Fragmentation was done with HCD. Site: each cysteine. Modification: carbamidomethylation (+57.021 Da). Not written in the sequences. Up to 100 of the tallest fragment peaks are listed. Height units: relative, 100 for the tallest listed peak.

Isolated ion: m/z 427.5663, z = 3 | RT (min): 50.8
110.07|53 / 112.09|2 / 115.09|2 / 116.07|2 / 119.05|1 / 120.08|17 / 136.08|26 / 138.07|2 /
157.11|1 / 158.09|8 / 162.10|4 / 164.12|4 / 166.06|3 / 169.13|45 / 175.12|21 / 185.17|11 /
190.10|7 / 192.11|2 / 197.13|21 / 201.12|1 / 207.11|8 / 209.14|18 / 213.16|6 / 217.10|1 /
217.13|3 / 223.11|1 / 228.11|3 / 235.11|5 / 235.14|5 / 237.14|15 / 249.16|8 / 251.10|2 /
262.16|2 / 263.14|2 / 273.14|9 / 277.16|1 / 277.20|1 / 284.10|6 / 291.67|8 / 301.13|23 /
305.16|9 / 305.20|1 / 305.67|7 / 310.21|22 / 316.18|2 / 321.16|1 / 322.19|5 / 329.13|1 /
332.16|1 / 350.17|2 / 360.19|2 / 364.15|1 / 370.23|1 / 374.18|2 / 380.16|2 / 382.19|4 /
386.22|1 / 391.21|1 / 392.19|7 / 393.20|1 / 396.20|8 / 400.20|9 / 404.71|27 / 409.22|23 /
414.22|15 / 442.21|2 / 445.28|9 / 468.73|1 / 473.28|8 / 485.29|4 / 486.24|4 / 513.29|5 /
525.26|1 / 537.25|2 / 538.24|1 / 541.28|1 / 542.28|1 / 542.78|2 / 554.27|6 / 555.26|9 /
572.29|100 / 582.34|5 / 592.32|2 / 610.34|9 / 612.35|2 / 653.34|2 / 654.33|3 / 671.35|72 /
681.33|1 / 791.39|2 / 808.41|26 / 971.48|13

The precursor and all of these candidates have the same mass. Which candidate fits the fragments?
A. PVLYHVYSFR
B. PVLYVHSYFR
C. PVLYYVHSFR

Choice A (PVLYHVYSFR). Matched b and y ions stand at 16 for A, 12 for B and 12 for C.

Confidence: very high
Ions assigned: y1 = 175.12 | y2 = 322.19 | y3 = 409.22 | y4 = 572.29 | y5 = 671.35 | y6 = 808.41 | y6++ = 404.71 | y7 = 971.48 | y7++ = 486.24 | y8++ = 542.78 | y9++ = 592.32 | b2 = 197.13 | b3 = 310.21 | b4 = 473.28 | b5 = 610.34 | b5++ = 305.67 | y1-H2O = 157.11 | y1-NH3 = 158.09 | y2-NH3 = 305.16 | y3-H2O = 391.21 | y3-NH3 = 392.19 | y4-H2O = 554.27 | y4-NH3 = 555.26 | y5-H2O = 653.34 | y5-NH3 = 654.33 | y6-NH3 = 791.39 | a2 = 169.13 | a4 = 445.28 | a5 = 582.34 | internal-VL-CO = 185.17 | internal-SF-CO = 207.11 | internal-HV-CO = 209.14 | internal-VL = 213.16 | internal-SF-H2O = 217.10 | internal-YS-CO = 223.11 | internal-SF = 235.11 | internal-VY-CO = 235.14 | internal-HV = 237.14 | internal-LY-CO = 249.16 | internal-YS = 251.10 | internal-VY = 263.14 | internal-YH-CO = 273.14 | internal-LY = 277.16 | internal-YH = 301.13 | internal-VYS-H2O = 332.16 | internal-VYS = 350.17 | internal-YHV = 400.20 | internal-LYH = 414.22 | internal-VLYH = 513.29 | imm H = 110.07 | imm R-NH3 = 112.09 | imm F = 120.08 | imm Y = 136.08